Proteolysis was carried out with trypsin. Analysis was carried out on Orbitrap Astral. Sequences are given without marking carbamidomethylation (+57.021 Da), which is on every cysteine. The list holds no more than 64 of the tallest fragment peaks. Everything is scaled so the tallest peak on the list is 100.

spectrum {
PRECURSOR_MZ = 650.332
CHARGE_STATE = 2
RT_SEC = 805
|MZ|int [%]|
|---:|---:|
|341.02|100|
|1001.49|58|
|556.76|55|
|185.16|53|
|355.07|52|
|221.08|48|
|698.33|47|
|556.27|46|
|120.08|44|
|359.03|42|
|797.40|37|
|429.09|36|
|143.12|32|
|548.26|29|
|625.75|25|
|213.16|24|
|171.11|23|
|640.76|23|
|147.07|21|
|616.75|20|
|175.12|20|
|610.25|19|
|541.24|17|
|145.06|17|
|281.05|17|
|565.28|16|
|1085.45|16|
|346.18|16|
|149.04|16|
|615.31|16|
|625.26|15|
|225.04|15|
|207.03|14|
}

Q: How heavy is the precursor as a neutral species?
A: With 1.00728 as the proton mass, (m/z − 1.00728) × 2 = 1298.649 Da.

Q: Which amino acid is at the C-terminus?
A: R = arginine.

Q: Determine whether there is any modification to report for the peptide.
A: No modifications to list.

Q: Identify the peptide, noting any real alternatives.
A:
#1 AVQGFVSQHGNR 99%

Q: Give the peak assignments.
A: 175.12 y1; 346.18 y3; 698.33 y6; 797.40 y7; 1001.49 y9; 565.28 y10(2+); 171.11 b2; 556.27 y10-18(2+); 556.76 y10-17(2+); 143.12 a2; 120.08 F immonium

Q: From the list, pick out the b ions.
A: b2.